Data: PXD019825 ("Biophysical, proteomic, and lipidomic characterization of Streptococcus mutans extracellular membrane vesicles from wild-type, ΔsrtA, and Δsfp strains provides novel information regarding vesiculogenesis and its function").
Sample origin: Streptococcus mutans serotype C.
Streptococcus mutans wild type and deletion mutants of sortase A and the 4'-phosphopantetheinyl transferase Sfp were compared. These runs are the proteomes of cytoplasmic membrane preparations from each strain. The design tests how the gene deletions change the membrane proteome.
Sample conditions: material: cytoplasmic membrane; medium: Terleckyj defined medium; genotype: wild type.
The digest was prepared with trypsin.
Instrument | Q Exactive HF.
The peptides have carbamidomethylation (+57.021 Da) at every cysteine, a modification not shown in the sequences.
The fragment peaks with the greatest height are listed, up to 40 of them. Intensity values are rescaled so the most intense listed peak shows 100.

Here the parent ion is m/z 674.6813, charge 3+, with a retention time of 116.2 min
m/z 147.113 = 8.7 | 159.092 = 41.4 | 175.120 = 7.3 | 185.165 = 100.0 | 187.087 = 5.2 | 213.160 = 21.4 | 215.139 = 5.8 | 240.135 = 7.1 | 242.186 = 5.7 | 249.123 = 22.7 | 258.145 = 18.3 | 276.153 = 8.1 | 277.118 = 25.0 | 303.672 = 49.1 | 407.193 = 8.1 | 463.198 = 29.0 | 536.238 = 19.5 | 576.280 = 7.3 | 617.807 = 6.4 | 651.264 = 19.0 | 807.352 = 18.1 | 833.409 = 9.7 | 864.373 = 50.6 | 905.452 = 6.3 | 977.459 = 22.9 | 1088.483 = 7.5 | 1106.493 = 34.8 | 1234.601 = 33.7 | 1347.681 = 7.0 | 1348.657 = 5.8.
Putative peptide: LVFEWLKELGGVDEMEK, confident, 99%
Modifications: none; Intensity explained: 85%; Bonds covered: 12 of 16; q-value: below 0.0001; From protein: Phosphoserine aminotransferase (serC, Q8DSV3); Location: 251-267; Taxon: Streptococcus mutans; Precursor neutral mass: 2021.022 Da
Peak assignments:
m/z 147.113 = 8.7 (y(1)) | 159.092 = 41.4 (Imm-W) | 175.120 = 7.3 (unknown) | 185.165 = 100.0 (a(2)) | 187.087 = 5.2 (unknown) | 213.160 = 21.4 (b(2)) | 215.139 = 5.8 (unknown) | 240.135 = 7.1 (unknown) | 242.186 = 5.7 (int. LK) | 249.123 = 22.7 (int. FE-28) | 258.145 = 18.3 (y(2)-18) | 276.153 = 8.1 (y(2)) | 277.118 = 25.0 (int. FE) | 303.672 = 49.1 (unknown) | 407.193 = 8.1 (y(3)) | 463.198 = 29.0 (int. FEW) | 536.238 = 19.5 (y(4)) | 576.280 = 7.3 (int. FEWL) | 617.807 = 6.4 (y(11)^2+) | 651.264 = 19.0 (y(5)) | 807.352 = 18.1 (y(7)) | 833.409 = 9.7 (unknown) | 864.373 = 50.6 (y(8)) | 905.452 = 6.3 (y(15)^2+) | 977.459 = 22.9 (y(9)) | 1088.483 = 7.5 (y(10)-18) | 1106.493 = 34.8 (y(10)) | 1234.601 = 33.7 (y(11)) | 1347.681 = 7.0 (y(12)) | 1348.657 = 5.8 (unknown).